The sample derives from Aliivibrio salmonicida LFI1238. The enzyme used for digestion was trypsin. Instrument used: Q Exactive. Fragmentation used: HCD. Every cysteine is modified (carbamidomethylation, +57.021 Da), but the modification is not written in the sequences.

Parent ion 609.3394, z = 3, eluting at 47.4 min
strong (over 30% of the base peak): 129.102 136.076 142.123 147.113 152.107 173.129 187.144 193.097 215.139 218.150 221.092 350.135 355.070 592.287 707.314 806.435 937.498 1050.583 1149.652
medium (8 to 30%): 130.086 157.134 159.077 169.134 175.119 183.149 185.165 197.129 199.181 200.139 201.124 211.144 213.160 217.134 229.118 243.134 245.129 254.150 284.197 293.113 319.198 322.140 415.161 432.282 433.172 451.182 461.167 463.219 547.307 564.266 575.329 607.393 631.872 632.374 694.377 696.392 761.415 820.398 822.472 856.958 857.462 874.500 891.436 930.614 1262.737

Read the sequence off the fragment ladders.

From precursor m/z 609.3394 and charge 3+, the neutral mass comes to 1824.996 Da.

y ladder, read from the C-terminal end, beginning with water plus a proton (19.018):
y1 147.113: +128.095 = K
y2 218.150: +71.037 = A
y3 319.198: +101.048 = T
y4 432.282: +113.084 = L/I
y5 547.307: +115.025 = D
y6 694.377: +147.070 = F
y7 822.472: +128.095 = K
y8 937.498: +115.026 = D
y9 1050.583: +113.085 = L/I
y10 1149.652: +99.069 = V
y11 1262.737: +113.085 = L/I
Delta (MH+ - last y): 563.27 = a stretch of undetermined residues

b ladder, read from the N-terminal end, beginning with a proton (1.007):
b2 215.139: +214.132 = a gap consistent with L/I + T
b? 564.266: +349.127 = a gap consistent with W + Y

Sequence with mass gaps: [214.132][349.127]LVLDKFDLTAK. I and L are not distinguished.

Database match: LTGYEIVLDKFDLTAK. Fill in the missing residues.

214.132 = LT (calculated 214.132)
349.127 = GYE (calculated 349.127)
Whole peptide: calculated 1824.987 Da, measured 1824.996.

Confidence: high
Peaks accounted for:
mz,ion
129.102,y1-H2O
130.086,y1-NH3
136.076,imm(Y)
147.113,y1
159.077,internal TG
185.165,internal IV-CO
187.144,a2
193.097,internal GY-CO
197.129,b2-H2O
200.139,y2-H2O
201.124,y2-NH3
213.160,internal IV
215.139,b2
218.150,y2
221.092,internal GY
229.118,internal LD
243.134,internal EI
254.150,b3-H2O
293.113,internal YE
319.198,y3
322.140,internal TGY
350.135,internal GYE
432.282,y4
451.182,internal TGYE
463.219,internal GYEI
547.307,y5
564.266,b5
575.329,y10++
631.872,y11++
632.374,y11++ isotope
694.377,y6
696.392,y12++
806.435,y14++
822.472,y7
856.958,y15++
857.462,y15++ isotope
937.498,y8
1050.583,y9
1149.652,y10
1262.737,y11
Likely interfering peptide: ILGLQDSPIAIDGTCVR/3 at m/z 609.99, with y1 175.119, b3 284.197, y5 592.287, y6 707.314, y7 820.398, y8 891.436